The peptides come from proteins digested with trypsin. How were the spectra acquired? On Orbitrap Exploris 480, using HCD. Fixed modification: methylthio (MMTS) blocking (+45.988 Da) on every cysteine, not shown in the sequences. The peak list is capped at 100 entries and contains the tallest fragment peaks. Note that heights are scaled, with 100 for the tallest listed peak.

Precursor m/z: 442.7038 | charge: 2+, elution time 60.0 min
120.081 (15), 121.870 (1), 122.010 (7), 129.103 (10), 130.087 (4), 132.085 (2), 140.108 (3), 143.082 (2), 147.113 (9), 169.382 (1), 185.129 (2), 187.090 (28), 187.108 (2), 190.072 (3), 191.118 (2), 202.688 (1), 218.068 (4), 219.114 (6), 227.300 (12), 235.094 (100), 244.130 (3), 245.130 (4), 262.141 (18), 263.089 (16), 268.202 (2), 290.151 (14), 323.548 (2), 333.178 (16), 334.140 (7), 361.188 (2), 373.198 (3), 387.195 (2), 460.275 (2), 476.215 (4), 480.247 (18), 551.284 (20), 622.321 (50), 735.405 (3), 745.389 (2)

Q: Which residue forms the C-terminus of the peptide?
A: K, that is, lysine.

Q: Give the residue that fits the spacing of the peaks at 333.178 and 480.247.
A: A residue mass of 147.068, that of phenylalanine (F), matches the observed gap of 147.069.

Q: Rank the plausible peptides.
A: CLAAFADK
Probability: 99%

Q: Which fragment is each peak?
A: y1 = 147.11, y2 = 262.14, y3 = 333.18, y4 = 480.25, y5 = 551.28, y6 = 622.32, y7 = 735.41, b2 = 263.09, y1-H2O = 129.10, y1-NH3 = 130.09, y2-H2O = 244.13, a1 = 122.01, a2 = 235.09, int. AA = 143.08, int. LA = 185.13, int. AF-CO = 191.12, int. AF = 219.11, int. AAF = 290.15, int. FAD = 334.14, int. AAFA = 361.19, Imm-F = 120.08

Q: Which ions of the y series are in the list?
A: y1, y2, y3, y4, y5, y6 and y7.